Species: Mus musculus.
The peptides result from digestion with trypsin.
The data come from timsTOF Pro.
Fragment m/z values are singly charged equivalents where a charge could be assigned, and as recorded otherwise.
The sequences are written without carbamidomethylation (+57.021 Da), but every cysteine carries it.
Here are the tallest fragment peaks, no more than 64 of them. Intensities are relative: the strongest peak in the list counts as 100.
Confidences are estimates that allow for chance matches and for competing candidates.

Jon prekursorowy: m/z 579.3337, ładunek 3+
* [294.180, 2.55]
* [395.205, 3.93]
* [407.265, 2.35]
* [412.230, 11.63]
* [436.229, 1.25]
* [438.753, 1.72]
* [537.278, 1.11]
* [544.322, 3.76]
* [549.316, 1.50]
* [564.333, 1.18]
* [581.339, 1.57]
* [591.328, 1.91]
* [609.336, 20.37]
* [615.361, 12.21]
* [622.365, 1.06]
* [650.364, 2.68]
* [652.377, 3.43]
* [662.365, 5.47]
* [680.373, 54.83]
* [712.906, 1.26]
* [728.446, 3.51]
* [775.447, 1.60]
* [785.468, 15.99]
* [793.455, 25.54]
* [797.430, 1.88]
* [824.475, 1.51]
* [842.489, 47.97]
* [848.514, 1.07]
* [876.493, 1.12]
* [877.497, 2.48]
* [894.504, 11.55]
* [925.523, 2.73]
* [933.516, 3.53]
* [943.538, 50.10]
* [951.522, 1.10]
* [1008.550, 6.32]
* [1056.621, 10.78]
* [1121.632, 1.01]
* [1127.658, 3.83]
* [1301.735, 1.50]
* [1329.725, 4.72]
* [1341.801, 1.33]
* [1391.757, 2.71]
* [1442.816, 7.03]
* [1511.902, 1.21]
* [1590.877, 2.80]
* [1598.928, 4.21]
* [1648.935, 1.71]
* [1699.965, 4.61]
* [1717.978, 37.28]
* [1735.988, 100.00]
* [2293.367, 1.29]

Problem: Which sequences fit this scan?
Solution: HSAVK[+86.0368]ALTGGIAHLFK
How sure: highly likely, 90%

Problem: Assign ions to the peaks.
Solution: 1735.988: precursor; 680.373: b6; 943.538: y9; 842.489: y8; 793.455: b7; 609.336: b5; 785.468: y7; 615.361: y5; 894.504: b8; 1056.621: y10; 1442.816: b14; 1008.550: b10; 662.365: b6-H2O; 1329.725: b13; 1598.928: y15; 395.205: b4; 1127.658: y11; 544.322: y4; 933.516: b9-H2O; 728.446: y6; 652.377: a6; 925.523: y9-H2O; 294.180: y2; 407.265: y3; 591.328: b5-H2O; 438.753: b8-H2O++; 775.447: b7-H2O; 581.339: a5; 1301.735: a13; 1341.801: y12; 712.906: b14-H2O++; 1511.902: y14; 564.333: y11++; 876.493: b8-H2O; 951.522: b9; 1121.632: b11